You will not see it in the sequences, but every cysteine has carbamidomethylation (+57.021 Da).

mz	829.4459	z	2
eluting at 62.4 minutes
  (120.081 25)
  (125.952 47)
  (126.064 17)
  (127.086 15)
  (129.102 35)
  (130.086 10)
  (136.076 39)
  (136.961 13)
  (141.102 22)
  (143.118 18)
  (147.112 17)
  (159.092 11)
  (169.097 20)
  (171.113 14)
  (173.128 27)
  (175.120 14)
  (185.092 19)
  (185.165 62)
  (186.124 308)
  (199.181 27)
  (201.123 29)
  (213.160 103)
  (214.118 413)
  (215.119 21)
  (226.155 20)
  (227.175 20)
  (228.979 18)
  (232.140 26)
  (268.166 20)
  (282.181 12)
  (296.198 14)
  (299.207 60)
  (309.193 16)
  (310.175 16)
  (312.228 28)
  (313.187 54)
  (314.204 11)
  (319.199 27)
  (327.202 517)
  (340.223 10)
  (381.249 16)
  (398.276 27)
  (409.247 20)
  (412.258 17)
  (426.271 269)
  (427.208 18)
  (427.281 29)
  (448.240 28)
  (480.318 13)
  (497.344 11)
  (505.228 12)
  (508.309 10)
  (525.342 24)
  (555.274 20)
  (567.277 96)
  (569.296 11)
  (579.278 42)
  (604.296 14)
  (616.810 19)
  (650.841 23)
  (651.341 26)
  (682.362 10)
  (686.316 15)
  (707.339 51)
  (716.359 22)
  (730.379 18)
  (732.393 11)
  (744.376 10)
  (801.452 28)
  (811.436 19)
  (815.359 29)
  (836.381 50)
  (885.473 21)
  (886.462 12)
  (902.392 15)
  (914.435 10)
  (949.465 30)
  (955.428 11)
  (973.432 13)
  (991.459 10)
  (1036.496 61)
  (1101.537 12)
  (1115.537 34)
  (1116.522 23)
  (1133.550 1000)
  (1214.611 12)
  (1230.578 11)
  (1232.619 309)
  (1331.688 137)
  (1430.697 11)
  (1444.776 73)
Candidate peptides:
1. NVLVVPSLEQME(+14.02)SAK [0.60]
Assignments: 129.10: y1-H2O, 130.09: y1-NH3, 147.11: y1, 185.09: int. PS, 185.17: int. VL-CO, 186.12: a2, 201.12: y2-NH3, 213.16: int. VL, 214.12: b2, 296.20: int. VVP, 299.21: a3, 309.19: b3-H2O, 310.18: b3-NH3, 312.23: int. VLV, 327.20: b3, 398.28: a4, 409.25: b4-NH3, 426.27: b4, 448.24: y4, 497.34: a5, 508.31: b5-NH3, 525.34: b5, 555.27: int. PSLEQ, 567.28: y10²⁺, 579.28: y5, 616.81: y11²⁺, 686.32: int. PSLEQM, 707.34: y6, 836.38: y7, 949.47: y8, 1036.50: y9, 1115.54: y10-H2O, 1116.52: y10-NH3, 1133.55: y10, 1214.61: y11-H2O, 1232.62: y11, 1331.69: y12, 1444.78: y13

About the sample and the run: Experimental condition: organism: Metallosphaera javensis; material: whole cells; treatment: none (host monoculture). The protease here was trypsin. Instrument and fragmentation method: Orbitrap Exploris 480, HCD.